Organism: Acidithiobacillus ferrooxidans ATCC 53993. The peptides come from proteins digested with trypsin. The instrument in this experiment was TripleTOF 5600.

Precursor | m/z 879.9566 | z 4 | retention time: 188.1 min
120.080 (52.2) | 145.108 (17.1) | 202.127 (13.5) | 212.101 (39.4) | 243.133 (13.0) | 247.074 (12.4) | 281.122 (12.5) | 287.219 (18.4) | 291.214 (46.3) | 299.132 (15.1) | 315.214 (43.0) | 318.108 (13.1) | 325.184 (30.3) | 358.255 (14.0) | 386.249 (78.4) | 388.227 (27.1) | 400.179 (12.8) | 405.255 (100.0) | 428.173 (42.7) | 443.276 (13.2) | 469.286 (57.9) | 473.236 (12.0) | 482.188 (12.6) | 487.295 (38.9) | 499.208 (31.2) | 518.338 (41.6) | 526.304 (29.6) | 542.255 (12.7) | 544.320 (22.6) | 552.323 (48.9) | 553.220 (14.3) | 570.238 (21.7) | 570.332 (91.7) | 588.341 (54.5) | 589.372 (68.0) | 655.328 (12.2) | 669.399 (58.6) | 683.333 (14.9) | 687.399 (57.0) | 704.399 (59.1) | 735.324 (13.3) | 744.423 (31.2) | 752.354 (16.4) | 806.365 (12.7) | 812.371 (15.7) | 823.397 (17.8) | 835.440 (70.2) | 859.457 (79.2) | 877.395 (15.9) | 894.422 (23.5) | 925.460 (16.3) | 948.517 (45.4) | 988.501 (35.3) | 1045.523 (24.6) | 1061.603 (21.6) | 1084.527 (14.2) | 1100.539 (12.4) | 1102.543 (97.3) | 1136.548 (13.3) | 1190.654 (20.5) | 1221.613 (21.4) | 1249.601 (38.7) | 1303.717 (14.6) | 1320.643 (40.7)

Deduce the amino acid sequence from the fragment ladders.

A neutral mass of 3515.797 Da follows from the precursor at m/z 879.9566 with charge 4+.

Take water plus a proton (19.018) as the start and read the y series from the C-terminus:
y1 291.214: +272.196 = K(+144.10)
y2 405.255: +114.041 = N
y3 518.338: +113.083 = L/I
y4 589.372: +71.034 = A
y5 704.399: +115.027 = D
y6 835.440: +131.041 = M
y7 948.517: +113.077 = L/I
y8 1061.603: +113.086 = L/I
y9 1190.654: +129.051 = E
The whole peptide (MH+) lies 2326.15 above the last y ion, matching a gap that this step does not resolve

b series, read from the N-terminus, starting from a proton (1.007):
b1 202.127: +201.120 = G with the terminal +144.10
b2 315.214: +113.087 = L/I
b3 386.249: +71.035 = A
b4 487.295: +101.046 = T
b5 588.341: +101.046 = T
b6 687.399: +99.058 = V
b7 744.423: +57.024 = G
b8 859.457: +115.034 = D
b9 988.501: +129.044 = E
b10 1045.523: +57.022 = G
b11 1102.543: +57.020 = G
b12 1249.601: +147.058 = F
b13 1320.643: +71.042 = A

Joining the ladders at b 1320.643 and y 1190.654: 1006.51 = a gap that this step does not resolve

What the steps support is (+144.10)-GLATTVGDEGGFA[gap 1006.51]ELLMDALNK(+144.10); they leave the rest open. Read L as L or I.

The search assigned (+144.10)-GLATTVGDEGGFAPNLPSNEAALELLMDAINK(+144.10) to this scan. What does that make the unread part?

1006.51: PNLPSNEAAL, 1006.508 by calculation
Its calculated mass is 3515.806 Da, and the precursor gives 3515.797.

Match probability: 99%
Annotated peaks: y2 = 405.255 | b11 = 1102.543 | b5-H2O = 570.332 | b8 = 859.457 | b3 = 386.249 | y6 = 835.440 | y4 = 589.372 | y5 = 704.399 | b6-H2O = 669.399 | b4-H2O = 469.286 | b6 = 687.399 | b5 = 588.341 | imm(F) = 120.080 | y1 = 291.214 | y7 = 948.517 | b2 = 315.214 | internal PSNE = 428.173 | y3 = 518.338 | b13 = 1320.643 | internal PN = 212.101 | b4 = 487.295 | b12 = 1249.601 | b9 = 988.501 | internal PSNEA = 499.208 | b7 = 744.423 | internal PNL = 325.184 | y2-NH3 = 388.227 | b10 = 1045.523 | y8 = 1061.603 | a12 = 1221.613 | y9 = 1190.654 | a2 = 287.219 | intact tag = 145.108 | internal PSN = 299.132 | y10 = 1303.717 | b11-H2O = 1084.527 | a3 = 358.255 | b1 = 202.127 | internal MDA = 318.108 | internal LE = 243.133 | internal PSN-H2O = 281.122 | internal MD = 247.074 | internal LLMD = 473.236